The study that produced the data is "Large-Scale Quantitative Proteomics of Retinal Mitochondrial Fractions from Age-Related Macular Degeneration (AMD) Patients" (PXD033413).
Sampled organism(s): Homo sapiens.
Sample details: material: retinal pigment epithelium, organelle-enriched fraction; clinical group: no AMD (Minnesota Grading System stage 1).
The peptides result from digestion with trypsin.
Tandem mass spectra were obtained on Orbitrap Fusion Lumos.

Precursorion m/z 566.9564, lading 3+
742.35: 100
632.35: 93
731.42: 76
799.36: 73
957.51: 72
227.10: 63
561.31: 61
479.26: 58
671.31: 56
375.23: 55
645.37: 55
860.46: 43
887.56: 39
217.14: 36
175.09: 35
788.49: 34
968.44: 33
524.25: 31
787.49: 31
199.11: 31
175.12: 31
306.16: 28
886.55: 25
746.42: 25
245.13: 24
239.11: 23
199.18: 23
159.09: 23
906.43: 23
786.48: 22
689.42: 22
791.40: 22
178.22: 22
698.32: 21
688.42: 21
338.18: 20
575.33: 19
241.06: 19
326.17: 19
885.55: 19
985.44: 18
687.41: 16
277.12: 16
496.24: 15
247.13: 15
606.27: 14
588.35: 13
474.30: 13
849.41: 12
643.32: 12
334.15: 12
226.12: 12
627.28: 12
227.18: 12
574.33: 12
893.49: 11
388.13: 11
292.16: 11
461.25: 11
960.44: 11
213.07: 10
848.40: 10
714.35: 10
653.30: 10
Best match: THVADFAPEVAWVTR
How sure: almost certain, 99%
Calculated monoisotopic mass: 1697.8526 Da | Mass error: -3.0 ppm | Protein match: Bifunctional glutamate/proline--tRNA ligase (EPRS1, P07814) | Order not shown by the fragments: T1-H2, A4-D5, V13-T14
Identified fragments:
* 742.35 = b7
* 632.35 = y5
* 731.42 = y6
* 957.51 = y8
* 227.10 = int. PE
* 561.31 = y4
* 479.26 = y8²⁺
* 671.31 = b6
* 375.23 = y3
* 860.46 = y7
* 968.44 = b9
* 524.25 = b5
* 199.11 = int. PE-CO
* 175.12 = y1
* 239.11 = b2
* 159.09 = immonium W
* 338.18 = b3
* 326.17 = int. PEV
* 643.32 = a6
* 714.35 = a7